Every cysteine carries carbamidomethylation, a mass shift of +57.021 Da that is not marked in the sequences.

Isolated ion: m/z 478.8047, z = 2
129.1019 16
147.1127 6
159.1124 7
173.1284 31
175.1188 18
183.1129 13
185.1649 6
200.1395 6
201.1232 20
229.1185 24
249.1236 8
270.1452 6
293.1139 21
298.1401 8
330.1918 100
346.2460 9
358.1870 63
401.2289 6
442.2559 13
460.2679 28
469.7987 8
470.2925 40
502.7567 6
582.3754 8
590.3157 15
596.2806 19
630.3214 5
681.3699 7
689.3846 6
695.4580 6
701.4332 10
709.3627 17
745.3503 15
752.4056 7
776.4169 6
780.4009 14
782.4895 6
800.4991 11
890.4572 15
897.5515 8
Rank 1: RVVQVLSR
Probability correct: 99%
Chemical formula: C41H77N15O11
Theoretical neutral mass: 955.5927 Da
Precursor mass error: +2.2 ppm
Intensity explained: 17%
From protein: Chaperone protein ClpB (clpB, P9WPD1)
Position in protein: 189-196
Taxon: Mycobacterium tuberculosis
Observed mass: 955.595 Da
Order taken from the database: V3-V5
Assignments: 470.2925: precursor-NH3^2+, 175.1188: y1, 800.4991: y7, 701.4332: y6, 582.3754: b5, 469.7987: precursor-H2O^2+, 782.4895: b7, 695.4580: b6
Apparently also in the isolation window: LDSINGGSVEDAKK [z=3] - 147.1127: y1, 229.1185: b2, 346.2460: y3, 590.3157: y5, 689.3846: y6, 776.4169: y7, 890.4572: y9

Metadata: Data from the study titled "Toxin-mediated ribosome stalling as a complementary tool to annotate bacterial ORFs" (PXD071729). Taxon: Mycobacterium tuberculosis H37Rv. The protease used was trypsin. Instrument for these spectra: Orbitrap Eclipse.